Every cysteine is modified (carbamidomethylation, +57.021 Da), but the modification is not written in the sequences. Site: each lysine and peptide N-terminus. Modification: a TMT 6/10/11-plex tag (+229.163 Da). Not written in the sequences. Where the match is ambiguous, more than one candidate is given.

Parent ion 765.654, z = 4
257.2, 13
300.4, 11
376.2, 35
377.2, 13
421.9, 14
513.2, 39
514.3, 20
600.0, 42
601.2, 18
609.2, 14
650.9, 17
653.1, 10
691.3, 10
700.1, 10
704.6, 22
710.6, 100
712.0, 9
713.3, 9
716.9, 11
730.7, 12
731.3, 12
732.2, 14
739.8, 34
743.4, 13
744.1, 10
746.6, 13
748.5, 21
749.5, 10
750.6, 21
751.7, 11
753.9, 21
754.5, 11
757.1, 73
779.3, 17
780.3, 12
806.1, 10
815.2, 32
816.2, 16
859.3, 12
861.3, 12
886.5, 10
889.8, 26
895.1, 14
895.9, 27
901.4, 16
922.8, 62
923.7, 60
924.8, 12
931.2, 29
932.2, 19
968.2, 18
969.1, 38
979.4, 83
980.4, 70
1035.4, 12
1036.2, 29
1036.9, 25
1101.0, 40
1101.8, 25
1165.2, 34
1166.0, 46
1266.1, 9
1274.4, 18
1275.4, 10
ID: ESLTGVDVLREEASEILEEMSHK
Confidence: 0.99
Lower-ranked matches: n/a
Formula: C125[13C]8H221N31[15N]2O46S; Calculated monoisotopic mass: 3058.5898 Da; Backbone bonds with an ion: 11 of 22; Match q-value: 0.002; Precursor neutral mass: 3058.587 Da
Fragment matches: 376.2 y1, 513.2 y2, 257.2 y2^2+, 600.0 y3, 731.3 y4, 710.6 y16^3+, 931.2 b7, 779.3 b12^2+, 815.2 b13^2+, 922.8 b15^2+, 979.4 b16^2+, 1036.2 b17^2+, 1101.0 b18^2+, 1165.2 b19^2+, 1274.4 b21^2+, 713.3 y4-H2O, 377.2 y1 13C, 601.2 y3 13C, 932.2 b7 13C

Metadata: Sample source (organism): Mus musculus. The proteins had been digested by trypsin. Fragmentation mode: CID. Low-resolution MS/MS; allow 0.5 m/z on fragment masses.